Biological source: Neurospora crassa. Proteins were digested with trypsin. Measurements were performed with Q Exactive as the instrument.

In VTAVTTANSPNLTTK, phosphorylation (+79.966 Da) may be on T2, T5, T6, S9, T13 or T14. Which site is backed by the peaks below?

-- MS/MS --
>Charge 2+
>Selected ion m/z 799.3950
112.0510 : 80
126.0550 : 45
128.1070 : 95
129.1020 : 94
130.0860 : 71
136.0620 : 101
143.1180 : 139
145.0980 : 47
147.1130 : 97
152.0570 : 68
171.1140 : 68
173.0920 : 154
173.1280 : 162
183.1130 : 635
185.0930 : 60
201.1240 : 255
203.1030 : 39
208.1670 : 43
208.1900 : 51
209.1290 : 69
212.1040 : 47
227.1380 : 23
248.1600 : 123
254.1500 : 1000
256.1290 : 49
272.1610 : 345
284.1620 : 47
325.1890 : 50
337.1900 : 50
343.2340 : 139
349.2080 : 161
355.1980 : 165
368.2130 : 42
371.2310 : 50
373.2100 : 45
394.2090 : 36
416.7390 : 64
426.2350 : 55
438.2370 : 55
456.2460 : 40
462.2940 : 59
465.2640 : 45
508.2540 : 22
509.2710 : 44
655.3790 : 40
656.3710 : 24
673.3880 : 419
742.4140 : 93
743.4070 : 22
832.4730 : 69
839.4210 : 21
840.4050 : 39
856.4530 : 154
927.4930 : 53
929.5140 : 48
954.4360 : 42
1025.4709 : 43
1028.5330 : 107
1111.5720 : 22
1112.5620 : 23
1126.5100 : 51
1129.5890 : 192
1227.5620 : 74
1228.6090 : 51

The assignment to S9 agrees with y8 at 954.4360 and y9 at 1025.4709, while the assignment to T6 does not. Modification at S9 explains y8 at 954.4360, y9 at 1025.4709 and y10 at 1126.5100; modification at T5 does not. Ion(s) y3 at 349.2080, y4 at 462.2940 and y6 at 673.3880: match for S9, no match for T13. Site assignment: S9 (VTAVTTANS(ph)PNLTTK).

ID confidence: 99%
Fragment matches:
* 129.1020 = y1-18
* 130.0860 = y1-17
* 143.1180 = int AV-28
* 145.0980 = int TA-28
* 147.1130 = y1
* 171.1140 = int AV
* 173.0920 = int TA
* 173.1280 = a2
* 183.1130 = b2-18
* 185.0930 = int TT-18
* 201.1240 = b2
* 203.1030 = int TT
* 212.1040 = int PN
* 248.1600 = y2
* 254.1500 = b3-18
* 272.1610 = b3
* 325.1890 = int PNL
* 343.2340 = a4
* 349.2080 = y3
* 371.2310 = b4
* 373.2100 = int TAVT
* 426.2350 = int PNLT
* 462.2940 = y4
* 655.3790 = y6-18
* 656.3710 = y6-17
* 673.3880 = y6
* 742.4140 = y7-98
* 856.4530 = y8-98
* 927.4930 = y9-98
* 954.4360 = y8
* 1025.4709 = y9
* 1028.5330 = y10-98
* 1126.5100 = y10
* 1129.5890 = y11-98
* 1227.5620 = y11